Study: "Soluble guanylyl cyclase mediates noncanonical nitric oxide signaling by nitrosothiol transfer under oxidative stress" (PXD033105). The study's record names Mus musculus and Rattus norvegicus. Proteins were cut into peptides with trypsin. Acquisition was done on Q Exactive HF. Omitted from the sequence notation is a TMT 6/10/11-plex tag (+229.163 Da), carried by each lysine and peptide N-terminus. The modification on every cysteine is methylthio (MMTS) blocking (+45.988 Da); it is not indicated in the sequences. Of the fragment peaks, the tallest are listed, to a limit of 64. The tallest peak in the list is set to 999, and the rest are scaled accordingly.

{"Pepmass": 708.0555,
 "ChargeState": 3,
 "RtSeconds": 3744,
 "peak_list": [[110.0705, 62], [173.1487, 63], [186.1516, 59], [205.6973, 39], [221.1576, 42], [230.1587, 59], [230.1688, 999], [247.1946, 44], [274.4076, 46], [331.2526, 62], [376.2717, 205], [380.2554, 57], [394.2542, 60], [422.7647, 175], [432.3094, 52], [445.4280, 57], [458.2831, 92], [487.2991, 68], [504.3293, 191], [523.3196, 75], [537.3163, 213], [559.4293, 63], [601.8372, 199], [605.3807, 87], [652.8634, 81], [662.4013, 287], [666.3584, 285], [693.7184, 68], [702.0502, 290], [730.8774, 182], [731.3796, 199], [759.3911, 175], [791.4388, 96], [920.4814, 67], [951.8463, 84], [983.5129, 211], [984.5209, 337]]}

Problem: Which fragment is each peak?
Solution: y(1)+ at 376.2717; y(2)+ at 504.3293; y(3)+ at 605.3807; y(4)+ at 662.4013; y(5)+ at 791.4388; y(6)+ at 920.4814; b(3)++ at 394.2542; b(4)++ at 422.7647; b(5)++ at 458.2831; b(7)++ at 537.3163; b(8)++ at 601.8372; b(9)++ at 666.3584; b(10)++ at 730.8774; b(11)++ at 759.3911; y(2)-NH3+ at 487.2991; a(1)+ at 559.4293; precursor-H2O+++ at 702.0502; cleaved tag at 230.1688; b(10)++ M+1 at 731.3796

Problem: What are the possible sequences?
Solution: {"KAEGAGTEEEGTQK": 0.99}